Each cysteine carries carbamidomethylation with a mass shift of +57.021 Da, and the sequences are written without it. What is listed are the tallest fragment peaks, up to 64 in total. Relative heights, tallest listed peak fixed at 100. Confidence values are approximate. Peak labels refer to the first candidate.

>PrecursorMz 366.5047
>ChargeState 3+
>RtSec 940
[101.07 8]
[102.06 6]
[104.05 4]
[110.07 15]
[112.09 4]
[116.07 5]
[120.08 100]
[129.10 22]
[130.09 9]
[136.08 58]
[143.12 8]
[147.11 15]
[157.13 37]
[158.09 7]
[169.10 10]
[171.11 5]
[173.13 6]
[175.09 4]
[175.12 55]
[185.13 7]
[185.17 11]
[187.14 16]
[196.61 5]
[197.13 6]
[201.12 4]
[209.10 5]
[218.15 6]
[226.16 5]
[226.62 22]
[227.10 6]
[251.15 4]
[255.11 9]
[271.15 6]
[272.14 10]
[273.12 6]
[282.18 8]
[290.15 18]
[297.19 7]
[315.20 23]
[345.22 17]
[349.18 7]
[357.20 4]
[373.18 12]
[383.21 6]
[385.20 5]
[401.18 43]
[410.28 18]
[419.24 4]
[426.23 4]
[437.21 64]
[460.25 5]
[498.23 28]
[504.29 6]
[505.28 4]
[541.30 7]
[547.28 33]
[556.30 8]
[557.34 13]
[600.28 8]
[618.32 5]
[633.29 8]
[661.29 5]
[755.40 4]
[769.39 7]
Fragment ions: imm(F) 120.08; y(3) 437.21; imm(Y) 136.08; y(1) 175.12; b(3) 401.18; b(4) 498.23; y(2) 290.15; a(3) 373.18; b(2) 272.14; b(2)-NH3 255.11; y(4) 600.28; y(1)-NH3 158.09; imm(E) 102.06; y(2)-NH3 273.12; int(EP) 227.10; b(5) 661.29; imm(R-NH3) 112.09
Top candidate: DREPYFDR
Estimated probability: 0.99
Matched intensity: 49%
Cleavages seen: 6 of 7
Protein's organism: Homo sapiens
Measured neutral mass: 1096.492 Da

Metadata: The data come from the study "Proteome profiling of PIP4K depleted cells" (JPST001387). In terms of species, the sample is from Homo sapiens. Sample conditions: strain: U2OS; material: cells. Digestion: trypsin. Mass spectrometer used: Q Exactive.